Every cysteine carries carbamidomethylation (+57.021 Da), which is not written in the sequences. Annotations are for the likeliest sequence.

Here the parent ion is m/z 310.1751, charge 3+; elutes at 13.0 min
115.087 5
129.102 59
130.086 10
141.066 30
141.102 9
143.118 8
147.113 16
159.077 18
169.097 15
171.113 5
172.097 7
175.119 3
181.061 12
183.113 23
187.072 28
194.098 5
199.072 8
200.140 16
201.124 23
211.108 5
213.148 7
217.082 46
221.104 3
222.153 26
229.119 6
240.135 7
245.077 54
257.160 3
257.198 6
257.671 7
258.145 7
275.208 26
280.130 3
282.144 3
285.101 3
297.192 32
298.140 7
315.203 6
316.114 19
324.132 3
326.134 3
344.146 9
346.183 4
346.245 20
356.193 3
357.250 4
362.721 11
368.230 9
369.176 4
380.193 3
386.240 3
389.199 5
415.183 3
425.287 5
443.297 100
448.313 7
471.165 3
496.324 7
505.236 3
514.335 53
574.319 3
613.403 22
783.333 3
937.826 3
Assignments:
147.113: y1
275.208: y2
346.245: y3
443.297: y4
222.153: y4++
514.335: y5
257.671: y5++
613.403: y6
187.072: b2
316.114: b3
415.183: b4
129.102: y1-H2O
130.086: y1-NH3
257.198: y2-H2O
425.287: y4-H2O
362.721: y7-H2O++
159.077: a2
141.102: internal-AP-CO
143.118: internal-VA-CO
169.097: internal-AP
171.113: internal-VA
200.140: internal-AK
201.124: internal-EV-CO
211.108: internal-EV-H2O
217.082: internal-DE-CO
229.119: internal-EV
240.135: internal-APA
245.077: internal-DE
297.192: internal-PAK
326.134: internal-DEV-H2O
344.146: internal-DEV
368.230: internal-APAK
Leading candidate: ADEVAPAKK (very strong, 99%)
Mods: none
Elemental formula: C40H69N11O14
Mass error: +1.0 ppm
Explained intensity: 78%
Bonds covered: 7 of 8
Protein: ATP-citrate synthase (ACLY, P53396)
Residues: 461-469
Neutral mass: 927.503 Da
Order not shown by the fragments: A1-D2

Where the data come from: Sampled organism(s): Homo sapiens. Cleavage enzyme: trypsin. Fragmentation mode: HCD.